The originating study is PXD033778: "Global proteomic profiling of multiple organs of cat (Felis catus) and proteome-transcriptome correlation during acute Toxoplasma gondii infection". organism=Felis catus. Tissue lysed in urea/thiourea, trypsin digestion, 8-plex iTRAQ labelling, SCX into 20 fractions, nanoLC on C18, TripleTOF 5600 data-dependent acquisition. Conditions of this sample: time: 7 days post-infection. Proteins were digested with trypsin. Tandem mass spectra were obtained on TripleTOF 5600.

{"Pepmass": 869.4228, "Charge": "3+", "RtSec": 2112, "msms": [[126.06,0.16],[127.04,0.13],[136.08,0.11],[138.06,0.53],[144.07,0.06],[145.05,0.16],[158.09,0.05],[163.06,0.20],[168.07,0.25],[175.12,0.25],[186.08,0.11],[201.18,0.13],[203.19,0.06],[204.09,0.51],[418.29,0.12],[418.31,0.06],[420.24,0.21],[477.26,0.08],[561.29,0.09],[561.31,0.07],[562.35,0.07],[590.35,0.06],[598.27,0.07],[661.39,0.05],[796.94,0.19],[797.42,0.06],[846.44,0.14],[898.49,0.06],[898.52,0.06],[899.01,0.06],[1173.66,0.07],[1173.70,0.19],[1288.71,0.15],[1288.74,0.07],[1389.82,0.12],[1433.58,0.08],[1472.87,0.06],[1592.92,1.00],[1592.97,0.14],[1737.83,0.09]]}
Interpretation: [iTRAQ8plex]-DGLALNLTLR, glycosylated (about 1216 Da of glycan, composition uncertain)
Reliability: 0.90
Alternative assignments: -
Marked peaks: {"138.06": "ox HexNAc fragment", "144.07": "ox HexNAc fragment", "168.07": "ox HexNAc-2H2O", "175.12": "y1", "186.08": "ox HexNAc-H2O", "204.09": "ox HexNAc", "420.24": "b1", "477.26": "b2", "562.35": "a3", "590.35": "b3", "661.39": "b4", "898.49": "Y2++", "1389.82": "Y0", "1592.92": "Y1"}